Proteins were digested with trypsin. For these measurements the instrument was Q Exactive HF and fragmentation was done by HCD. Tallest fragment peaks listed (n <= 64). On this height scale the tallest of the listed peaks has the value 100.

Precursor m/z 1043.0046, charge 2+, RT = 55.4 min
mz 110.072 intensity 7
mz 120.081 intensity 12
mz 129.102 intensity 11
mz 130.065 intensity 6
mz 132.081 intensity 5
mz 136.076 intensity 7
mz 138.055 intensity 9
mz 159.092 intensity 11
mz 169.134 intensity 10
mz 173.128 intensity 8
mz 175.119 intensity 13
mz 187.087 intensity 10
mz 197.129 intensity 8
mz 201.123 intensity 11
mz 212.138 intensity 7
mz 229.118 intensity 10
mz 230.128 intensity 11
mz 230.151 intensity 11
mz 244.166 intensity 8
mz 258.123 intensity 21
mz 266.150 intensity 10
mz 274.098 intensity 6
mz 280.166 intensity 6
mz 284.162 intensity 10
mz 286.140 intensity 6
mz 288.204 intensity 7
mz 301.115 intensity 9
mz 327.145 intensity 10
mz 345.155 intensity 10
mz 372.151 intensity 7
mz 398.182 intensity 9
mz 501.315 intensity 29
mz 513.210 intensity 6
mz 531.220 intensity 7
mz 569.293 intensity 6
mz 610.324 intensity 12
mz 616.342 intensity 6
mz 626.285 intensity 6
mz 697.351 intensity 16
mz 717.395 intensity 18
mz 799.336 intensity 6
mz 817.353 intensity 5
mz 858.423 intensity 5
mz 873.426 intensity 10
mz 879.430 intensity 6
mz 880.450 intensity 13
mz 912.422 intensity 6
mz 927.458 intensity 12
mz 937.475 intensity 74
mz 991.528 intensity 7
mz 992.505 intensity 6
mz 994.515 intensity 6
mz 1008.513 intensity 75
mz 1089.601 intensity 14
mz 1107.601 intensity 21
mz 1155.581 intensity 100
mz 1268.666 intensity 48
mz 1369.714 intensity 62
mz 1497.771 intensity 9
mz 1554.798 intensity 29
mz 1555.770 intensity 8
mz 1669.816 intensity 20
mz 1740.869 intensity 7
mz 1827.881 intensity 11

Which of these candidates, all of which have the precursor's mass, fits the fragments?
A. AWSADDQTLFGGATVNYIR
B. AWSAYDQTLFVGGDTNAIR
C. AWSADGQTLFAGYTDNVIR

Choice C (AWSADGQTLFAGYTDNVIR). Matching the b and y ions to the spectrum gives 9 for A, 7 for B and 20 for C.

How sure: 0.99
Ions assigned: 120.081 immonium F, 136.076 immonium Y, 159.092 immonium W, 175.119 y1, 230.128 a2, 258.123 b2, 288.204 y2, 301.115 internal-DGQ, 327.145 b3-H2O, 345.155 b3, 372.151 internal-ADGQ, 398.182 b4-H2O, 501.315 y4, 513.210 b5-H2O, 531.220 b5, 569.293 y10-H2O²⁺, 616.342 y5, 717.395 y6, 799.336 b8-H2O, 817.353 b8, 880.450 y7, 912.422 b9-H2O, 937.475 y8, 1008.513 y9, 1155.581 y10, 1268.666 y11, 1369.714 y12, 1497.771 y13, 1554.798 y14, 1669.816 y15, 1740.869 y16, 1827.881 y17